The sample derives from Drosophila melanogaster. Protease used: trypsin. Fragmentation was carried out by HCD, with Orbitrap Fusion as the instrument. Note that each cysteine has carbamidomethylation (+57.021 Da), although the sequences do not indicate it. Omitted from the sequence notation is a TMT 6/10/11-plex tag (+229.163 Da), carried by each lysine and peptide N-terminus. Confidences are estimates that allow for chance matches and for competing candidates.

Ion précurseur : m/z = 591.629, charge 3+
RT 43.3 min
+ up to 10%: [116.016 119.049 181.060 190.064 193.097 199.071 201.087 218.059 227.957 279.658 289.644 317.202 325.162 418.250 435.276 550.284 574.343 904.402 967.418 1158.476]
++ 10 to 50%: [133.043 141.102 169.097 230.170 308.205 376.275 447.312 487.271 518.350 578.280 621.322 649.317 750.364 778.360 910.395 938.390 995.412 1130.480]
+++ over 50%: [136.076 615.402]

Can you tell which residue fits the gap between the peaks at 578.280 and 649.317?
The gap equals 71.037 and corresponds to alanine (A), which has a residue mass of 71.037.

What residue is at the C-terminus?
Lysine (K).

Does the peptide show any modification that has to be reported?
Yes. What should be reported: deamidation on Q5.

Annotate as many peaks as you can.
- 133.043: imm(C(cam))
- 136.076: imm(Y)
- 141.102: int PA-CO
- 169.097: int PA
- 190.064: int CG-CO
- 201.087: int AQ(deam)
- 218.059: int CG
- 230.170: tag ion
- 308.205: y4 2+
- 317.202: b1
- 376.275: y1
- 418.250: b2
- 447.312: y2
- 518.350: y3
- 550.284: a3
- 578.280: b3
- 615.402: y4
- 621.322: a4
- 649.317: b4
- 750.364: a5
- 778.360: b5
- 910.395: a6
- 938.390: b6
- 967.418: a7
- 995.412: b7
- 1130.480: a8
- 1158.476: b8

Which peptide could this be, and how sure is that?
{"STCAQ(deam)CGYPAAK": 0.99}

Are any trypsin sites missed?
It has none.

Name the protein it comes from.
Large ribosomal subunit protein eL37A (RpL37-1, Q9VXX8), residues 32 to 43.

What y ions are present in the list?
y1, y2, y3 and y4.

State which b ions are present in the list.
b1, b2, b3, b4, b5, b6, b7 and b8.